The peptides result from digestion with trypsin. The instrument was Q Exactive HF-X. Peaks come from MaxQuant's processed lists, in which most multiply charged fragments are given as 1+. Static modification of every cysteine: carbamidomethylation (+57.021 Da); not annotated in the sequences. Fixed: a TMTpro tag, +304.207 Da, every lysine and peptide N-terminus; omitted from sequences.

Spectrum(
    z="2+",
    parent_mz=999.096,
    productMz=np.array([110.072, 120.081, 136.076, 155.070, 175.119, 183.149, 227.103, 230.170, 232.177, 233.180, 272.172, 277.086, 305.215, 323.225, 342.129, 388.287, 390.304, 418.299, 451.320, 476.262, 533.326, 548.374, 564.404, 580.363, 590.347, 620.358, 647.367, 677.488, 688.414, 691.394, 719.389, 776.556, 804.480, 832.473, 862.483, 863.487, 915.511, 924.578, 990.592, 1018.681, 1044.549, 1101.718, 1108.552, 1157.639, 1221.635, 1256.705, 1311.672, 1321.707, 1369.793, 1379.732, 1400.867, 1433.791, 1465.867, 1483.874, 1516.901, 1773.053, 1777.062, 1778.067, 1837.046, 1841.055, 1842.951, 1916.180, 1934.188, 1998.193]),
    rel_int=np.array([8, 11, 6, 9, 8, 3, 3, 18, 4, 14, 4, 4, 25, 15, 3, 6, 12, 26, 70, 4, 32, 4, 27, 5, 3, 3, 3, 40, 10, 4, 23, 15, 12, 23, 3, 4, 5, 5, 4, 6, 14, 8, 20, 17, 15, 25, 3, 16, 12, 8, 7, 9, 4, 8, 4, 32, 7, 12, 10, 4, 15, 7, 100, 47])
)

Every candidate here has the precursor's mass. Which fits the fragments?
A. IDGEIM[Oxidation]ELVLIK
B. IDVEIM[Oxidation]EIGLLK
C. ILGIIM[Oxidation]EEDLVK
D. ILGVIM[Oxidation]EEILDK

A
Matching b and y ions: 13 for A, 6 for B, 2 for C and 2 for D.

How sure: confident, 99%
Ions assigned:
* 305.215 = whole tag
* 390.304 = a1
* 418.299 = b1
* 451.320 = y1
* 533.326 = b2
* 564.404 = y2
* 590.347 = b3
* 677.488 = y3
* 691.394 = a4
* 719.389 = b4
* 776.556 = y4
* 804.480 = a5
* 832.473 = b5
* 915.511 = b6-CH4SO
* 990.592 = parent-NH3^2
* 1018.681 = y6
* 1044.549 = b7-CH4SO
* 1101.718 = y7-CH4SO
* 1108.552 = b7
* 1157.639 = b8-CH4SO
* 1221.635 = b8
* 1256.705 = b9-CH4SO
* 1369.793 = b10-CH4SO
* 1400.867 = y10-CH4SO
* 1433.791 = b10